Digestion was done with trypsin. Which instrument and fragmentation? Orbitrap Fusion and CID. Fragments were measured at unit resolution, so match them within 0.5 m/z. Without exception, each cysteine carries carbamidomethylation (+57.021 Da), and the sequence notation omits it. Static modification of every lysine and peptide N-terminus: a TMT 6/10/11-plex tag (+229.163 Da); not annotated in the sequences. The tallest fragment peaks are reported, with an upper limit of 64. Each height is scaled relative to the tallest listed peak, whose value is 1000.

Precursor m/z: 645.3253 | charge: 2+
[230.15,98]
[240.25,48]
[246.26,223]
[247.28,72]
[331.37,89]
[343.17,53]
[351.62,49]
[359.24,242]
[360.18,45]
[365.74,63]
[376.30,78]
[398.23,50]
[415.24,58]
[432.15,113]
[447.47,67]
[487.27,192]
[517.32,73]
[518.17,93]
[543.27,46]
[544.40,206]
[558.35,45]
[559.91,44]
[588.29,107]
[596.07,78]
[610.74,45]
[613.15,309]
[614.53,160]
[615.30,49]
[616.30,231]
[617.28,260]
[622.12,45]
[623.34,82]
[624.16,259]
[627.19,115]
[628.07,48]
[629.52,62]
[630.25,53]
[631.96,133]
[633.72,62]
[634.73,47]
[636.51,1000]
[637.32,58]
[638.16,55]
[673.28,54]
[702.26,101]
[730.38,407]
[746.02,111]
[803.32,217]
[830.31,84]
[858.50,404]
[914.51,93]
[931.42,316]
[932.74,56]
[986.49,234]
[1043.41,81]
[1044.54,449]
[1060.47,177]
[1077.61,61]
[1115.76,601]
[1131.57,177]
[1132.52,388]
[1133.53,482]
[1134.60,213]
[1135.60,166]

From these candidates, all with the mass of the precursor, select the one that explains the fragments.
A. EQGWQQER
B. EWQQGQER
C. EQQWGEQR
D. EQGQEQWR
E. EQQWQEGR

A, peptide EQGWQQER. Matched b and y ions stand at 12 for A, 8 for B, 8 for C, 7 for D and 6 for E.

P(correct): 99%
Peak labels:
636.51  precursor-H2O++
730.38  b4+
858.50  b5+
931.42  y7+
359.24  b1+
986.49  b6+
803.32  y6+
544.40  b3+
487.27  b2+
432.15  y3+
914.51  y7-NH3+
331.37  a1+
415.24  y3-NH3+
543.27  y4-NH3+
360.18  b1+ isotope